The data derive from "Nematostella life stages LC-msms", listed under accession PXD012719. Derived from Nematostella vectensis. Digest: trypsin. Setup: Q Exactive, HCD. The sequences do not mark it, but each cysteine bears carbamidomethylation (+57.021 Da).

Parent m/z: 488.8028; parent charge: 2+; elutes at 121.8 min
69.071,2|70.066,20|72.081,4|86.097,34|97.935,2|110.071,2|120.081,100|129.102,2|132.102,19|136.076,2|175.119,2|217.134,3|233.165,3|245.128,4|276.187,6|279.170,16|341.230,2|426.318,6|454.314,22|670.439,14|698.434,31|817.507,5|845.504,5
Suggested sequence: RAIIPFFI
ID confidence: near certain
Mods: none
Formula: C50H77N11O9
Calculated monoisotopic mass: 975.5906 Da
Share of listed intensity explained: 94%
Bond coverage: 5 of 7
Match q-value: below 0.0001
Stretches of unproven order: R1-I3
Assignments: y(1) 132.10, y(2) 279.17, b(3) 341.23, b(4) 454.31, b(5)++ 276.19, b(6) 698.43, b(7) 845.50, a(4) 426.32, a(6) 670.44, a(7) 817.51, internal-PF-CO 217.13, internal-PF 245.13, imm P 70.07, imm L/I 86.10, imm F 120.08